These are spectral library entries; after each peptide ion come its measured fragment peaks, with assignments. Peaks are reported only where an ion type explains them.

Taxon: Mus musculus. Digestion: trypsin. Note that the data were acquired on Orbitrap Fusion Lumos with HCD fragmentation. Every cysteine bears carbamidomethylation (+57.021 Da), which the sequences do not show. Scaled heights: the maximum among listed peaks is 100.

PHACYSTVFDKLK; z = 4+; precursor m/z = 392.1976
```
133.04: 4 "immonium C(cam)"
136.07: 85 "immonium Y"
147.11: 7 "y1"
161.09: 6 "internal ST-CO"
171.08: 6 "internal ST-H2O"
173.13: 31 "internal TV-CO"
189.09: 6 "internal ST"
201.12: 4 "internal TV"
207.12: 7 "a2"
209.10: 8 "internal HA"
235.12: 100 "b2"
242.19: 5 "y2-H2O"
244.13: 16 "internal DK"
260.20: 16 "y2"
263.10: 4 "internal FD"
306.15: 20 "b3"
325.70: 4 "y5^2"
357.21: 8 "internal DKL"
362.17: 3 "internal VFD"
369.13: 8 "internal HAC"
370.28: 3 "y3-H2O"
375.23: 4 "y6^2"
388.29: 18 "y3"
438.19: 14 "a4"
466.18: 35 "b4"
503.32: 21 "y4"
504.28: 25 "internal FDKL"
601.25: 4 "a5"
629.25: 8 "b5"
632.37: 4 "y5-H2O"
650.38: 57 "y5"
698.27: 4 "b6-H2O"
749.45: 16 "y6"
850.50: 3 "y7"
```
Confidence: confident, 99%